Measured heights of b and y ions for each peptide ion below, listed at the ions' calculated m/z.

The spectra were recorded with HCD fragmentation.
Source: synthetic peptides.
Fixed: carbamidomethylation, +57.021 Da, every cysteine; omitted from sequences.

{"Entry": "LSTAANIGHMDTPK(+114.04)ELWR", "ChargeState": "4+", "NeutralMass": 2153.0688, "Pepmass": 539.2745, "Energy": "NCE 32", "peaks": [[175.1190, 30, "y1"], [201.1234, 46, "b2"], [361.1983, 38, "y2"], [471.7614, 89, "y6²⁺"], [474.2823, 50, "y3"], [522.2853, 21, "y7²⁺"], [603.3250, 84, "y4"], [671.3723, 6, "b7"], [713.8484, 39, "y10²⁺"], [742.3592, 56, "y11²⁺"], [798.9012, 28, "y12²⁺"], [845.4628, 19, "y5"], [855.9227, 42, "y13²⁺"], [891.4412, 100, "y14²⁺"], [926.9598, 53, "y15²⁺"], [942.5156, 51, "y6"], [1043.5632, 21, "y7"], [1158.5902, 26, "y8"], [1289.6307, 21, "y9"], [1483.7111, 5, "y11"]]}

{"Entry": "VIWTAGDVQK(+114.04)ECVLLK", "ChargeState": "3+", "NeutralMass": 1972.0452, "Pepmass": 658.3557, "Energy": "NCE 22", "peaks": [[147.1128, 6, "y1"], [213.1598, 33, "b2"], [260.1969, 5, "y2"], [373.2809, 2, "y3"], [399.2391, 5, "b3"], [500.2867, 3, "b4"], [566.3132, 3, "y8²⁺"], [571.3239, 1, "b5"], [615.8474, 3, "y9²⁺"], [632.3800, 2, "y5"], [701.8716, 11, "y11²⁺"], [737.3901, 19, "y12²⁺"], [761.4226, 4, "y6"], [787.9140, 26, "y13²⁺"], [880.9536, 100, "y14²⁺"], [937.4957, 6, "y15²⁺"], [1003.5605, 3, "y7"], [1131.6190, 2, "y8"]]}

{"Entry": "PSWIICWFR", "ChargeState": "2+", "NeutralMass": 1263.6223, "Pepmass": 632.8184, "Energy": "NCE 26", "peaks": [[175.1190, 9, "y1"], [185.0921, 35, "b2"], [322.1874, 9, "y2"], [371.1714, 45, "b3"], [484.2554, 29, "b4"], [508.2667, 11, "y3"], [540.7760, 12, "y7²⁺"], [597.3395, 8, "b5"], [668.2973, 50, "y4"], [781.3814, 100, "y5"], [894.4655, 67, "y6"], [943.4495, 2, "b7"], [1080.5448, 64, "y7"], [1167.5768, 53, "y8"]]}

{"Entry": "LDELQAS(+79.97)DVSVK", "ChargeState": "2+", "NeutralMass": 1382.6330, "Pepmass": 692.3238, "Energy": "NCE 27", "peaks": [[147.1128, 33, "y1"], [229.1183, 61, "b2"], [333.2133, 37, "y3"], [358.1609, 100, "b3"], [432.2816, 12, "y4"], [471.2449, 32, "b4"], [513.7470, 8, "y9²⁺"], [547.3086, 10, "y5"], [578.2683, 11, "y10²⁺"], [599.3035, 20, "b5"], [714.3069, 29, "y6"], [785.3441, 31, "y7"], [913.4026, 13, "y8"], [1026.4867, 37, "y9"], [1155.5293, 19, "y10"], [1270.5563, 18, "y11"]]}

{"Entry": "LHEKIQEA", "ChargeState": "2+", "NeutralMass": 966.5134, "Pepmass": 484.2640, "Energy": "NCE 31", "peaks": [[219.0975, 4, "y2"], [251.1503, 67, "b2"], [347.1561, 7, "y3"], [380.1928, 16, "b3"], [427.7220, 100, "y7²⁺"], [439.7402, 6, "b7²⁺"], [460.2402, 3, "y4"], [508.2878, 9, "b4"], [588.3351, 10, "y5"], [621.3719, 7, "b5"], [717.3777, 39, "y6"], [749.4304, 8, "b6"], [854.4366, 6, "y7"]]}

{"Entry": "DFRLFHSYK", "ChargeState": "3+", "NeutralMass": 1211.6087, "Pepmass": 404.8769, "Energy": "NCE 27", "peaks": [[147.1128, 43, "y1"], [210.1055, 6, "b3²⁺"], [263.1026, 2, "b2"], [267.6372, 47, "y4²⁺"], [310.1761, 21, "y2"], [341.1714, 8, "y5²⁺"], [397.2082, 100, "y3"], [397.7134, 6, "y6²⁺"], [408.7112, 60, "b6²⁺"], [419.2037, 36, "b3"], [452.2272, 59, "b7²⁺"], [475.7640, 25, "y7²⁺"], [532.2878, 47, "b4"], [533.7589, 28, "b8²⁺"], [534.2671, 53, "y4"], [549.2982, 13, "y8²⁺"], [679.3562, 72, "b5"], [681.3355, 8, "y5"], [816.4152, 8, "b6"], [903.4471, 4, "b7"]]}

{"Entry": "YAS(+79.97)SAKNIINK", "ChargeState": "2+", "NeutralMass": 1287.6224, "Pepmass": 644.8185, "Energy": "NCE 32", "peaks": [[147.1128, 31, "y1"], [235.1077, 20, "b2"], [261.1557, 100, "y2"], [365.2345, 3, "y6²⁺"], [374.2398, 22, "y3"], [402.1061, 6, "b3"], [444.2691, 5, "y8²⁺"], [487.3239, 4, "y4"], [601.3668, 16, "y5"], [729.4617, 22, "y6"], [800.4988, 10, "y7"], [802.3131, 5, "b7"], [887.5309, 23, "y8"], [915.3972, 9, "b8"], [1054.5293, 4, "y9"]]}

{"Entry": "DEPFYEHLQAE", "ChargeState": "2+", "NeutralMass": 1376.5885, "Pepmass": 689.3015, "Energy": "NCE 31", "peaks": [[148.0604, 29, "y1"], [219.0975, 40, "y2"], [245.0768, 40, "b2"], [342.1296, 7, "b3"], [347.1561, 8, "y3"], [460.2402, 4, "y4"], [489.1980, 1, "b4"], [567.2667, 100, "y9²⁺"], [597.2991, 18, "y5"], [726.3417, 9, "y6"], [889.4050, 33, "y7"], [918.3629, 4, "b7"], [1031.4469, 3, "b8"], [1036.4734, 21, "y8"], [1133.5262, 32, "y9"], [1159.5055, 6, "b9"], [1230.5426, 1, "b10"]]}

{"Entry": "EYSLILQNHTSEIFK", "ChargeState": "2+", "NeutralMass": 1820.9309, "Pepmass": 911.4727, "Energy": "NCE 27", "peaks": [[147.1128, 17, "y1"], [294.1812, 39, "y2"], [380.1452, 22, "b3"], [493.2293, 33, "b4"], [606.3134, 28, "b5"], [608.8196, 22, "y10²⁺"], [623.3399, 11, "y5"], [665.3617, 17, "y11²⁺"], [721.9037, 17, "y12²⁺"], [724.3876, 17, "y6"], [765.4197, 33, "y13²⁺"], [861.4465, 17, "y7"], [975.4894, 33, "y8"], [1103.5480, 44, "y9"], [1199.6055, 11, "b10"], [1216.6321, 100, "y10"], [1329.7162, 33, "y11"], [1415.6802, 17, "b12"], [1528.7642, 17, "b13"]]}

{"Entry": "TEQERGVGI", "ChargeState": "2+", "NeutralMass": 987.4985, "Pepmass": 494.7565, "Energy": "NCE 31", "peaks": [[132.1019, 10, "y1"], [189.1234, 22, "y2"], [231.0975, 26, "b2"], [351.1643, 2, "b6²⁺"], [359.1561, 1, "b3"], [379.7114, 1, "y7²⁺"], [501.3144, 8, "y5"], [630.3569, 25, "y6"], [644.2998, 3, "b5"], [701.3213, 10, "b6"], [758.4155, 100, "y7"], [800.3897, 18, "b7"], [857.4112, 14, "b8"], [887.4581, 11, "y8"]]}